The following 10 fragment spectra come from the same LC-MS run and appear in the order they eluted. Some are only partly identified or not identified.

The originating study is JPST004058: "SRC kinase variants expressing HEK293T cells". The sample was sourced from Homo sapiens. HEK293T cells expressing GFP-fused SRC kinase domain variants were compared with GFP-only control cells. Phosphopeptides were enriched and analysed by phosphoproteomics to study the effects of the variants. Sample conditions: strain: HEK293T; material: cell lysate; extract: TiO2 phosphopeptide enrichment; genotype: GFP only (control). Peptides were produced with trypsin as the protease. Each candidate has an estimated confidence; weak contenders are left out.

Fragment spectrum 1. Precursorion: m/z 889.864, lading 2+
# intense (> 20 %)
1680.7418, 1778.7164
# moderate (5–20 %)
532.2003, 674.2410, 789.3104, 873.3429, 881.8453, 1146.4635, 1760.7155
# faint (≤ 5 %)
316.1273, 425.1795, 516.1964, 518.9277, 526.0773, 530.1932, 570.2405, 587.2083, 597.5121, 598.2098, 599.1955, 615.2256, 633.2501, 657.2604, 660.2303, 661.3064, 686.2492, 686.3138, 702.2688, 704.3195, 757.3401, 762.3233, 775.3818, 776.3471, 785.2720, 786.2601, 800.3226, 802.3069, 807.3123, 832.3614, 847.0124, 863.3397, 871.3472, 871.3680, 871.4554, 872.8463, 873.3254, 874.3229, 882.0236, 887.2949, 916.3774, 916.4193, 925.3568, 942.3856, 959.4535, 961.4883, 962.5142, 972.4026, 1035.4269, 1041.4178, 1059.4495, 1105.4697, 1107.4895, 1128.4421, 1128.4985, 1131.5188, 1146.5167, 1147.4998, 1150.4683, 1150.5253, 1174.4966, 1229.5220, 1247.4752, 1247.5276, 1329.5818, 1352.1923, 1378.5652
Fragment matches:
* 316.1273 = b3
* 530.1932 = y4
* 532.2003 = b5
* 587.2083 = y5
* 615.2256 = b6-H2O
* 633.2501 = b6
* 674.2410 = y6
* 702.2688 = b7-H2O
* 704.3195 = y7-H3PO4
* 785.2720 = y7-NH3
* 789.3104 = y15++
* 802.3069 = y7
* 807.3123 = b8
* 873.3429 = y8
* 972.4026 = y9
* 1041.4178 = y10-H2O
* 1059.4495 = y10
* 1105.4697 = b11
* 1128.4421 = y11-H2O
* 1146.4635 = y11
* 1174.4966 = b12-H2O
* 1229.5220 = y12-H2O
* 1247.5276 = y12
* 1778.7164 = p
Candidates:
- SNNSETSSVAQSGSES(+79.97)K, 0.55
- SNNSETSSVAQSGS(+79.97)ESK, 0.45
Localization is not certain.
Observed mass: 1777.713 Da

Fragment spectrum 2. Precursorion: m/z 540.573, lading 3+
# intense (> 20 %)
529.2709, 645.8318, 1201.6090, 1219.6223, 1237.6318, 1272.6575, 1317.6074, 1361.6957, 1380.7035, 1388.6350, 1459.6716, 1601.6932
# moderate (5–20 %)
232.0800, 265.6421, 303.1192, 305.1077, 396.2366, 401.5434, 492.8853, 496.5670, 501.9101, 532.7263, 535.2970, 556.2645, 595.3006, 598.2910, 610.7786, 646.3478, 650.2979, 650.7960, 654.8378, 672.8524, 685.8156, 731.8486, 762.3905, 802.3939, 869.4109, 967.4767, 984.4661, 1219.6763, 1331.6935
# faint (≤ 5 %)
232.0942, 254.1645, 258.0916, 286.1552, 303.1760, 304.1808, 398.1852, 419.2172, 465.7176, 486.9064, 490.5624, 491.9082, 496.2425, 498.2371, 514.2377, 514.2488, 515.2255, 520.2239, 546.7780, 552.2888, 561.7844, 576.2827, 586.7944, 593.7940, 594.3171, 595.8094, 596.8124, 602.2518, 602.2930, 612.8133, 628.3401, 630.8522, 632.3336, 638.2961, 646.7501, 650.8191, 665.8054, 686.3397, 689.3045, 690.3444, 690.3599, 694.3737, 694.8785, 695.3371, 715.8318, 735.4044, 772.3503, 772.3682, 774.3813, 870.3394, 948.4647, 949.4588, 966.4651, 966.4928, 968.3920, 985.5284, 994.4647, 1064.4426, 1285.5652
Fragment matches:
* 286.1552 = y2-NH3
* 303.1760 = y2
* 396.2366 = internal-AAPR
* 529.2709 = y4
* 532.7263 = y9++
* 535.2970 = internal-PRPPS
* 556.2645 = b5
* 561.7844 = y10-H3PO4++
* 598.2910 = y5-H3PO4
* 602.2518 = y10-NH3++
* 610.7786 = y10++
* 645.8318 = y12-H3PO4++
* 650.2979 = y11-H2O++
* 650.7960 = y11-NH3++
* 685.8156 = y12-H2O++
* 772.3503 = y7-H3PO4
* 869.4109 = y8-H3PO4
* 870.3394 = y7
* 966.4651 = y9-H3PO4
* 967.4767 = y9-H3PO4 iso1
* 1064.4426 = y9
* 1219.6223 = y11-H3PO4
* 1317.6074 = y11
* 1361.6957 = y13-H3PO4
* 1388.6350 = y12
* 1459.6716 = y13
Candidates:
- C(+57.02)AAPRPPSSS(+79.97)PEQR, 0.85
- C(+57.02)AAPRPPSS(+79.97)SPEQR, 0.10
Localization is not certain.
Taxon: Homo sapiens
Observed mass: 1618.697 Da

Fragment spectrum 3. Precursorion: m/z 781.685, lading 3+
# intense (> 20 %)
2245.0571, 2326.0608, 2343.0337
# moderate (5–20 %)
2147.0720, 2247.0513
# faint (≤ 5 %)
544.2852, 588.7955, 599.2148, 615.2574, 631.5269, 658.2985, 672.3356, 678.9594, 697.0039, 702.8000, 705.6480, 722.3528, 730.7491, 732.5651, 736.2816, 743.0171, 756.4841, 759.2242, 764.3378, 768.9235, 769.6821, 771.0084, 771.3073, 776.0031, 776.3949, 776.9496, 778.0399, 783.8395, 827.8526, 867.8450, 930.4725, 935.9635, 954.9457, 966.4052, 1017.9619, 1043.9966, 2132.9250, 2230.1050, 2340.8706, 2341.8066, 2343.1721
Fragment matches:
* 588.7955 = y10++
* 764.3378 = y13++
* 776.0031 = p-NH3+++
* 1017.9619 = y19-H3PO4++
* 2132.9250 = y19
* 2343.0337 = p
Candidates:
- LPQSSSSESS(+79.97)PPS(+79.97)PQPTKVSR, 0.15
- LPQSSSSESS(+79.97)PPSPQPTKVS(+79.97)R, 0.15
- LPQSSSSES(+79.97)SPPS(+79.97)PQPTKVSR, 0.05
- LPQSSSSESS(+79.97)PPSPQPT(+79.97)KVSR, 0.05
- something unlisted, 0.60
Localization is not certain.
Observed mass: 2342.033 Da

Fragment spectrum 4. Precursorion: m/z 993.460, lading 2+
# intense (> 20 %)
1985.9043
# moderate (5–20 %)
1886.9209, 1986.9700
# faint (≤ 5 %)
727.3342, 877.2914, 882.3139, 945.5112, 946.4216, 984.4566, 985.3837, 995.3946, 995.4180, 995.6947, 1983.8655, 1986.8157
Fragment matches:
* 727.3342 = b15-H2O++
* 984.4566 = p-H2O++
* 1985.9043 = p
Candidates:
- VPVASPSAHNISSS(+79.97)GGAPDR, 0.15
- VPVASPSAHNISS(+79.97)SGGAPDR, 0.15
- VPVASPSAHNIS(+79.97)SSGGAPDR, 0.15
- VPVAS(+79.97)PSAHNISSSGGAPDR, 0.10
- something unlisted, 0.45
Localization is not certain.
Observed mass: 1984.905 Da

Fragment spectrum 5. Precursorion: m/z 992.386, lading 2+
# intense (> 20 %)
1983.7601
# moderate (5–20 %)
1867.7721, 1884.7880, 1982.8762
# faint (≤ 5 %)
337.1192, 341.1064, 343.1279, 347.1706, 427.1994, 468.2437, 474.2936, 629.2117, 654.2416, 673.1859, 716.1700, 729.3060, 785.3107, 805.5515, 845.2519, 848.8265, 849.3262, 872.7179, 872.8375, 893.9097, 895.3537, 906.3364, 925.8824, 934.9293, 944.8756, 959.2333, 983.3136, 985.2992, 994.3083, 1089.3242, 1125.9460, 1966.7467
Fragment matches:
* 474.2936 = y4
* 845.2519 = b8
* 848.8265 = y14++
* 849.3262 = y14++ iso1
* 906.3364 = y15++
* 1089.3242 = b10
* 1983.7601 = p
Candidates:
- TADSS(+79.97)SSEDEEEYVVEK, 0.25
- TADSSSS(+79.97)EDEEEYVVEK, 0.20
- TADSSS(+79.97)SEDEEEYVVEK, 0.20
- TADS(+79.97)SSSEDEEEYVVEK, 0.20
Localization is not certain.
Taxon: Homo sapiens
Observed mass: 1982.757 Da

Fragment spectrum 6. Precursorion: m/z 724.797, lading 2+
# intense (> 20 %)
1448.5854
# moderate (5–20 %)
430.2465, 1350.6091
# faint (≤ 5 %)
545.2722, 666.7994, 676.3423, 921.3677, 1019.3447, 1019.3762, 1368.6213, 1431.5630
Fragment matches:
* 430.2465 = y3
* 545.2722 = y4
* 921.3677 = b8-H3PO4
* 1019.3447 = b8
* 1448.5854 = p
Candidates:
- RQSS(+79.97)SYDDPWK, 0.20
- RQSSS(+79.97)YDDPWK, 0.20
- RQS(+79.97)SSYDDPWK, 0.20
- something unlisted, 0.40
Localization is not certain.
Observed mass: 1447.579 Da

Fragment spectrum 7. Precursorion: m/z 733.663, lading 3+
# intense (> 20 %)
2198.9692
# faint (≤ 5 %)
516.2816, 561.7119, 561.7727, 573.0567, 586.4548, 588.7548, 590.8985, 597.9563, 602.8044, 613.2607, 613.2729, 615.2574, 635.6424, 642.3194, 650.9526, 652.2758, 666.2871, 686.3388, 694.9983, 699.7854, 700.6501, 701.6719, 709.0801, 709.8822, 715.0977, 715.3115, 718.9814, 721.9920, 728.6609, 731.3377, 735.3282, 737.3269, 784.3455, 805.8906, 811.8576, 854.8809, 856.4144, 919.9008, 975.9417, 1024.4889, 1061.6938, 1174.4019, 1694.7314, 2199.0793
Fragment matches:
* 561.7119 = y9++
* 613.2607 = y15+++
* 642.3194 = b11-H3PO4++
* 650.9526 = y16+++
* 731.3377 = y6
* 805.8906 = y14-H3PO4++
* 854.8809 = y14++
* 975.9417 = y16++
* 1694.7314 = b14
* 2198.9692 = p
Candidates:
- TFLESKEELS(+79.97)HSPEPC(+57.02)TK, 0.50
- TFLESKEELSHS(+79.97)PEPC(+57.02)TK, 0.35
- TFLES(+79.97)KEELSHSPEPC(+57.02)TK, 0.05
Localization is not certain.
Taxon: Homo sapiens
Observed mass: 2197.967 Da

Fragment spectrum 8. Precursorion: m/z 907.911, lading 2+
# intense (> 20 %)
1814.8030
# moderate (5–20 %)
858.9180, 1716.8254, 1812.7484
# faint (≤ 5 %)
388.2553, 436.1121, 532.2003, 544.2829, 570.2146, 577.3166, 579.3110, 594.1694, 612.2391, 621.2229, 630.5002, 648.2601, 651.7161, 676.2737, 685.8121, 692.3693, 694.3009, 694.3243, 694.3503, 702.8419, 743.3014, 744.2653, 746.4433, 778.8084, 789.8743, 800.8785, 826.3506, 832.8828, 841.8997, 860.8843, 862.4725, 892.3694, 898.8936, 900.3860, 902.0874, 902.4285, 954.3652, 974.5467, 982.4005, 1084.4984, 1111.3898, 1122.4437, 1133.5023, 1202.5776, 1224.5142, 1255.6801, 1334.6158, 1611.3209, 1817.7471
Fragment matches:
* 388.2553 = y4
* 579.3110 = y11-H3PO4++
* 685.8121 = y12++
* 746.4433 = y7
* 826.3506 = b15-NH3++
* 858.9180 = p-H3PO4++
* 898.8936 = p-H2O++
* 974.5467 = y9
* 1814.8030 = p
Candidates:
- SEDLDNS(+79.97)IDKTEAGIK, 0.85
- something unlisted, 0.15
Taxon: Homo sapiens
Observed mass: 1813.807 Da

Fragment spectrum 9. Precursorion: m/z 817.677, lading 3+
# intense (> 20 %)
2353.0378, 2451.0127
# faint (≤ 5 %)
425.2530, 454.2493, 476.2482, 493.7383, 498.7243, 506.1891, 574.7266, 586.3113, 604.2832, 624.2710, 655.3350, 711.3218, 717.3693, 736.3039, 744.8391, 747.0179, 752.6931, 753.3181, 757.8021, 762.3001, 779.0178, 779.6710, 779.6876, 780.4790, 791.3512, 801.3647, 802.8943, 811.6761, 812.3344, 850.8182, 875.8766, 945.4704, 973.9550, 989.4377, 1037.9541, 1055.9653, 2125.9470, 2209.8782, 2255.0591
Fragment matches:
* 425.2530 = b4-H3PO4
* 574.7266 = b9++
* 604.2832 = y4
* 624.2710 = b5
* 655.3350 = b6-H3PO4
* 717.3693 = y5
* 736.3039 = b6-NH3
* 753.3181 = b6
* 762.3001 = b13-H3PO4++
* 811.6761 = p-H2O+++
* 945.4704 = y7
* 1055.9653 = y17-H3PO4++
* 2451.0127 = p
Candidates:
- KNS(+79.97)ITEIS(+79.97)DNEDDLLEYHR, 0.80
- KNSIT(+79.97)EIS(+79.97)DNEDDLLEYHR, 0.10
Localization is not certain.
Taxon: Homo sapiens
Observed mass: 2450.009 Da

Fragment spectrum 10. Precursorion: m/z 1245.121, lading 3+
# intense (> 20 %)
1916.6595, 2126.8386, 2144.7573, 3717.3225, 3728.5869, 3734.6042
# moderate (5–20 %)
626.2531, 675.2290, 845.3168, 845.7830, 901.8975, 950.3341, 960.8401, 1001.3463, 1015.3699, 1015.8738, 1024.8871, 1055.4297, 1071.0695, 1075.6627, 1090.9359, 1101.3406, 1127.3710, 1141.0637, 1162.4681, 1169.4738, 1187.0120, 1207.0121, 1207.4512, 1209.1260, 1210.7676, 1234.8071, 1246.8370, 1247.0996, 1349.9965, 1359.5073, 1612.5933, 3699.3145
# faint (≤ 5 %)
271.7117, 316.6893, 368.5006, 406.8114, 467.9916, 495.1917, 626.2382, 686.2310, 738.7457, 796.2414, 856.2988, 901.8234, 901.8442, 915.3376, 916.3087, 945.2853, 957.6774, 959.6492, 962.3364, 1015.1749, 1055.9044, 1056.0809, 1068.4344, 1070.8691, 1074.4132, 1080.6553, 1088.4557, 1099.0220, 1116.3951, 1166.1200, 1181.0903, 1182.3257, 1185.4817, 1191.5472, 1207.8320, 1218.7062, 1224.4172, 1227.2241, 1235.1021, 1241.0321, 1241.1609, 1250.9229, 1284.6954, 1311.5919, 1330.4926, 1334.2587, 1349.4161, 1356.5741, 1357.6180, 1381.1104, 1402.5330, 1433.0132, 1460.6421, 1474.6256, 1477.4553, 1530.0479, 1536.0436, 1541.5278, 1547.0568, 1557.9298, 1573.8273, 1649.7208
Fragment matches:
* 495.1917 = b4
* 738.7457 = y13++
* 796.2414 = y14++
* 845.7830 = y15++
* 916.3087 = y7
* 950.3341 = y17-NH3++
* 1015.3699 = y18++
* 1101.3406 = y9-NH3
* 1330.4926 = y24++
* 1349.9965 = y25-H2O++
* 1916.6595 = y17
* 2144.7573 = y19
Candidates:
- FSEMM(+15.99)NNM(+15.99)GGDEDVDLPEVDGADDDSQDS(+79.97)DDEK, 0.75
- FSEMM(+15.99)NNM(+15.99)GGDEDVDLPEVDGADDDS(+79.97)QDSDDEK, 0.05
- FSEM(+15.99)M(+15.99)NNMGGDEDVDLPEVDGADDDSQDS(+79.97)DDEK, 0.05
- something unlisted, 0.15
Localization is not certain.
Taxon: Homo sapiens
Observed mass: 3732.341 Da